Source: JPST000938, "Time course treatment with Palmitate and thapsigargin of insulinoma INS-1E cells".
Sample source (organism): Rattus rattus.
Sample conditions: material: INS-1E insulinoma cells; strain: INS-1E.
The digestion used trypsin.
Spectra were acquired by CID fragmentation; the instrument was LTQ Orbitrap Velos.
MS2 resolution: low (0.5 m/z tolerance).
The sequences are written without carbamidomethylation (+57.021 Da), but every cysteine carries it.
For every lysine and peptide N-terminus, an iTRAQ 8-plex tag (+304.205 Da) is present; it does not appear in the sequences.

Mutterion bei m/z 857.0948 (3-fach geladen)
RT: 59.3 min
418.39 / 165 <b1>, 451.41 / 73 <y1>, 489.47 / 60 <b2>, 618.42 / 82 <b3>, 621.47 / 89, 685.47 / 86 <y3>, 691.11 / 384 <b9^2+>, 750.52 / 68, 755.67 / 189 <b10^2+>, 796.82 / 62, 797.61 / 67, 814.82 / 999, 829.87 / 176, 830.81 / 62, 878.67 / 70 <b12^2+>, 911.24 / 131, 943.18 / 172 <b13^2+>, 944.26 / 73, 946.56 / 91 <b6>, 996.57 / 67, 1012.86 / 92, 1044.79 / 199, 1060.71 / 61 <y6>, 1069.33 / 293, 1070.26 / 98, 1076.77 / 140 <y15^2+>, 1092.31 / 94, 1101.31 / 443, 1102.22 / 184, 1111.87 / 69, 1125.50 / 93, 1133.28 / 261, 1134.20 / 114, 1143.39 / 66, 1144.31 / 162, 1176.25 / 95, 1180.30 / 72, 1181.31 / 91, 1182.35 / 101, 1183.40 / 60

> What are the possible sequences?
#1 LAEQAERYDEM[Oxidation]VESM[Oxidation]K 99%

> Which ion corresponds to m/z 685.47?
m/z 685.47 corresponds to y3, i.e. the last 3 residues (SMK), charge 1+.

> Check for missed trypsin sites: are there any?
Count: 1. Location: after R7.

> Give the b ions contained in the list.
b1, b2, b3, b6, b9, b10, b12 and b13.

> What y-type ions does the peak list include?
y1, y3, y6 and y15.